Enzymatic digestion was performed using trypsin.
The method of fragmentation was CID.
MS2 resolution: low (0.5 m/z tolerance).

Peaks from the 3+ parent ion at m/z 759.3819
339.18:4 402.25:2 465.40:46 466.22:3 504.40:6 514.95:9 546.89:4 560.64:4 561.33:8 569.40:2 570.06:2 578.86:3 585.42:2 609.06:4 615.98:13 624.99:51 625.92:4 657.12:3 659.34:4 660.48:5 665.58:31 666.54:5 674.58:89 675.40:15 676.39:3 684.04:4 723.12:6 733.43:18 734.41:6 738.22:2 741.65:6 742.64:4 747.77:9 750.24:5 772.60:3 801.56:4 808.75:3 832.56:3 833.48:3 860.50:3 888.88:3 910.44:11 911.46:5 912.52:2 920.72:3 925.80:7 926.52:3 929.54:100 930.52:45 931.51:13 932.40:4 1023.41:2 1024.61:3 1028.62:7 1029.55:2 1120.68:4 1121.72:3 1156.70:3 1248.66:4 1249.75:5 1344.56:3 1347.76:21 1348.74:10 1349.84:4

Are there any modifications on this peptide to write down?
No reportable modification.

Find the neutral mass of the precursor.
Multiplying (m/z − 1.00728) by 3 gives a neutral mass of 2275.124 Da.

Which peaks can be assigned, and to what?
y9++ 465.40
b10++ 504.40
y10++ 514.95
y5+ 561.33
y11++ 578.86
b12-H2O++ 615.98
b12++ 624.99
y6-NH3+ 659.34
b13-H2O++ 665.58
b13++ 674.58
y13++ 684.04
b14++ 723.12
y7+ 733.43
y7+ isotope 734.41
y15++ 747.77
b15++ 772.60
y8+ 832.56
b9+ 910.44
y9+ 929.54
y9+ isotope 930.52
y10+ 1028.62
y10+ isotope 1029.55
b11+ 1120.68
b11+ isotope 1121.72
y11+ 1156.70
b12+ 1248.66
b13+ 1347.76
b13+ isotope 1348.74

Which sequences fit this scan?
1) DMTVHPTGAPIQVPVGDDTLGR (confidence 99%)

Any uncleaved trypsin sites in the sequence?
Missed sites: 0.

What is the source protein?
ATP synthase subunit beta (atpD, A0A1M6DXH1, Butyrivibrio fibrisolvens), residues 66 to 87.

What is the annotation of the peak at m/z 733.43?
The ion y7+ gives the peak at m/z 733.43; it corresponds to the last 7 residues (GDDTLGR), charge 1+.